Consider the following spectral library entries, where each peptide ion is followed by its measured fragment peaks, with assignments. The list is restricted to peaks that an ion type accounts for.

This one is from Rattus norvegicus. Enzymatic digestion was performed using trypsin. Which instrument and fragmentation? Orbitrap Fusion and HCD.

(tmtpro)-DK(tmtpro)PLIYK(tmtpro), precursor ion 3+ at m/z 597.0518
	m/z 136.076 | rel 15 | annotation imm Y
	m/z 183.149 | rel 11 | annotation int. PL-CO
	m/z 211.144 | rel 12 | annotation int. PL
	m/z 305.214 | rel 61 | annotation whole tag
	m/z 420.241 | rel 85 | annotation b1
	m/z 426.775 | rel 17 | annotation b2 2+
	m/z 451.320 | rel 100 | annotation y1
	m/z 531.844 | rel 32 | annotation b4 2+
	m/z 588.386 | rel 18 | annotation b5 2+
	m/z 614.383 | rel 66 | annotation y2
	m/z 685.456 | rel 11 | annotation y6 2+
	m/z 727.467 | rel 29 | annotation y3
	m/z 852.543 | rel 10 | annotation b2
	m/z 937.604 | rel 39 | annotation y5
Conf.: 99%

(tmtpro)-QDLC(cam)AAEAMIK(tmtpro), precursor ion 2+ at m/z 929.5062
	m/z 201.087 | rel 6 | annotation int. AE
	m/z 305.214 | rel 35 | annotation whole tag
	m/z 405.278 | rel 13 | annotation a1
	m/z 433.273 | rel 42 | annotation b1
	m/z 451.320 | rel 92 | annotation y1
	m/z 548.300 | rel 100 | annotation b2
	m/z 564.403 | rel 35 | annotation y2
	m/z 633.388 | rel 11 | annotation a3
	m/z 661.383 | rel 25 | annotation b3
	m/z 695.444 | rel 22 | annotation y3
	m/z 766.481 | rel 17 | annotation y4
	m/z 793.417 | rel 13 | annotation a4
	m/z 821.414 | rel 27 | annotation b4
	m/z 892.453 | rel 23 | annotation b5
	m/z 895.522 | rel 7 | annotation y5
	m/z 896.525 | rel 8 | annotation y5 M+1
	m/z 963.490 | rel 18 | annotation b6
	m/z 964.491 | rel 21 | annotation b6 M+1
	m/z 966.555 | rel 7 | annotation y6
	m/z 1037.594 | rel 5 | annotation y7
	m/z 1092.532 | rel 20 | annotation b7
	m/z 1163.569 | rel 17 | annotation b8
	m/z 1294.608 | rel 7 | annotation b9
Conf.: 99%

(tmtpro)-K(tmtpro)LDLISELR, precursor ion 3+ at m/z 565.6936
	m/z 158.092 | rel 15 | annotation y1-NH3
	m/z 175.119 | rel 58 | annotation y1
	m/z 271.176 | rel 15 | annotation y2-NH3
	m/z 288.203 | rel 100 | annotation y2
	m/z 305.214 | rel 13 | annotation whole tag
	m/z 369.262 | rel 6 | annotation b1 2+
	m/z 483.317 | rel 43 | annotation b3 2+
	m/z 487.251 | rel 5 | annotation y4-NH3
	m/z 504.278 | rel 8 | annotation y4
	m/z 539.860 | rel 22 | annotation b4 2+
	m/z 617.361 | rel 6 | annotation y5
	m/z 630.912 | rel 12 | annotation b6-H2O 2+
	m/z 730.446 | rel 88 | annotation y6
	m/z 845.474 | rel 9 | annotation y7
	m/z 958.556 | rel 9 | annotation y8
Conf.: 99%

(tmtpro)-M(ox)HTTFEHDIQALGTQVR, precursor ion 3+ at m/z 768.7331
	m/z 158.092 | rel 23 | annotation y1-NH3
	m/z 175.119 | rel 90 | annotation y1
	m/z 305.214 | rel 29 | annotation whole tag
	m/z 364.125 | rel 18 | annotation int. EHD-H2O
	m/z 382.136 | rel 18 | annotation int. EHD
	m/z 525.311 | rel 24 | annotation b2-CH4SO
	m/z 560.315 | rel 63 | annotation y5
	m/z 626.360 | rel 16 | annotation b3-CH4SO
	m/z 673.399 | rel 50 | annotation y6
	m/z 744.436 | rel 74 | annotation y7
	m/z 748.874 | rel 16 | annotation y13-NH3 2+
	m/z 855.468 | rel 32 | annotation y8-NH3
	m/z 872.495 | rel 82 | annotation y8
	m/z 985.579 | rel 100 | annotation y9
	m/z 1003.517 | rel 41 | annotation b6-CH4SO
	m/z 1100.605 | rel 61 | annotation y10
	m/z 1237.663 | rel 17 | annotation y11
Conf.: 90%